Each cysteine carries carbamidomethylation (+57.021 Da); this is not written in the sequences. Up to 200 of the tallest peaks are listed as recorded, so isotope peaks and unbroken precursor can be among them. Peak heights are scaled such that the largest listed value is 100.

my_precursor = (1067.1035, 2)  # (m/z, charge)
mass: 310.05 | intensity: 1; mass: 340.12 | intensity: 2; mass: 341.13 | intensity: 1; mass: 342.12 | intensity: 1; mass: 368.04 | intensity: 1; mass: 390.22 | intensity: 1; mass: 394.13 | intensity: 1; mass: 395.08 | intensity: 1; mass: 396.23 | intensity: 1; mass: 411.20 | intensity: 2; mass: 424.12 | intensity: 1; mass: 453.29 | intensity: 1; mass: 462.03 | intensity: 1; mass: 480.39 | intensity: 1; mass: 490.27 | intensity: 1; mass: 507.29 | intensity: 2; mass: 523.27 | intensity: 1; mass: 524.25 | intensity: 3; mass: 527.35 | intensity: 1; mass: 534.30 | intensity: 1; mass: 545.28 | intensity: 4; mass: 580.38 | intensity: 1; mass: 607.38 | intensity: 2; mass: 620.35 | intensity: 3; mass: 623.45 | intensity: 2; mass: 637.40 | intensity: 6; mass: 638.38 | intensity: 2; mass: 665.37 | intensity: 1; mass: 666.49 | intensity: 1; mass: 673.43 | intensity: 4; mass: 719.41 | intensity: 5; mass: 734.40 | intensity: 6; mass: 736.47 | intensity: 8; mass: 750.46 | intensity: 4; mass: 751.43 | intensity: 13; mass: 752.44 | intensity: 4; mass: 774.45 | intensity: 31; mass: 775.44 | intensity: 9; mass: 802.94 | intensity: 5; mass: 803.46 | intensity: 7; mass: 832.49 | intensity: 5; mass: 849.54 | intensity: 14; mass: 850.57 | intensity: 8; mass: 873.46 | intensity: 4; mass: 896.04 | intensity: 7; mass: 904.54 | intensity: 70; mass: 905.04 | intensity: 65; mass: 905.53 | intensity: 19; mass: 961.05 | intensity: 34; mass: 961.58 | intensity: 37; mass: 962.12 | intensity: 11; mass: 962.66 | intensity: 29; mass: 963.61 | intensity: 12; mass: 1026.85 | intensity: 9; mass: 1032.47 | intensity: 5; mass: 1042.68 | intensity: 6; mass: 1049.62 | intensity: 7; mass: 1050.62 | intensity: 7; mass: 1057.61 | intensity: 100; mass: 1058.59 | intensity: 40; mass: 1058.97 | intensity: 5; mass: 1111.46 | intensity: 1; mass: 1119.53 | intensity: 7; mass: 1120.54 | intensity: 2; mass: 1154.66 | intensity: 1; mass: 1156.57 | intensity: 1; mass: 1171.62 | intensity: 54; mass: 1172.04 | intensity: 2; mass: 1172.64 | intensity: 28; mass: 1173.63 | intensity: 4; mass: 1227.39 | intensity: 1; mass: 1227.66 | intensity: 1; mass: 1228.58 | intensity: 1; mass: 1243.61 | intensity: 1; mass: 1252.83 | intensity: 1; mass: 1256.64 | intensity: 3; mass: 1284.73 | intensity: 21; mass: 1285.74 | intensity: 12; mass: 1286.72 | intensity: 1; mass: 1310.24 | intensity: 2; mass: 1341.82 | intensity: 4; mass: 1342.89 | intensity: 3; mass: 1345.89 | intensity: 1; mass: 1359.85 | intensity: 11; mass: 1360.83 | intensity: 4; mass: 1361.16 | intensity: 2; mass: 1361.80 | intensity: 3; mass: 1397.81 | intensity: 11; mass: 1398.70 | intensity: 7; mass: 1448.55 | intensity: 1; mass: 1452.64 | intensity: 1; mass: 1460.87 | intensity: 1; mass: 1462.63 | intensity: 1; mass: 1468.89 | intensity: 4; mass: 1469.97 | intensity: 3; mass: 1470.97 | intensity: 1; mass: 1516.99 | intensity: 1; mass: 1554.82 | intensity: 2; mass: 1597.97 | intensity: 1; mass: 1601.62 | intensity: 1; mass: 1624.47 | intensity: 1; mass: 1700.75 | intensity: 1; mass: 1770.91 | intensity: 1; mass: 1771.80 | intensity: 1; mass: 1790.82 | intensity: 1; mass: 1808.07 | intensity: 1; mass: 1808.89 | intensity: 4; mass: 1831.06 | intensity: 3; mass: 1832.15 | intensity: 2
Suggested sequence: VILPNQALLNPSVTQEIQR
Conf.: 0.99
Next best: n/a
Mods: none; Elemental formula: C94H161N27O29; Theoretical neutral mass: 2132.1954 Da; Precursor error: -1.4 ppm; Matched intensity: 56%; Bond coverage: 12 of 18; Residues the ladder does not order: V1-I2, P4-Q6, P11-S12, E16-I17, Q18-R19
Identified fragments:
* 545.28 = y4
* 673.43 = y5
* 774.45 = y6
* 873.46 = y7
* 1057.61 = y9
* 1171.62 = y10
* 1284.73 = y11
* 1397.81 = y12
* 1468.89 = y13
* 904.54 = y16(2+)
* 961.05 = y17(2+)
* 736.47 = b7
* 849.54 = b8
* 962.66 = b9
* 1359.85 = b13
* 1831.06 = b17
* 719.41 = b7-NH3
* 832.49 = b8-NH3
* 1341.82 = b13-H2O
* 637.40 = a6
* 775.44 = y6 isotope
* 850.57 = b8 isotope
* 963.61 = b9 isotope
* 1285.74 = y11 isotope
* 1360.83 = b13 isotope
* 1398.70 = y12 isotope
* 1469.97 = y13 isotope
* 1832.15 = b17 isotope

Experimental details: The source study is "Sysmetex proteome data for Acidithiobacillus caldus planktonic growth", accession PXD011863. The biological material was derived from Acidithiobacillus caldus. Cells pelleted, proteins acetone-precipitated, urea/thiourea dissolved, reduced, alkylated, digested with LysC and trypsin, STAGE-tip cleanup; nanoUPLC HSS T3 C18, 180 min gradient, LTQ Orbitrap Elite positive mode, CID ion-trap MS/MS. The sample: material: planktonic cells. The digestion used trypsin. Acquired on LTQ Orbitrap Elite. The fragment scans are low resolution (about ±0.5 m/z).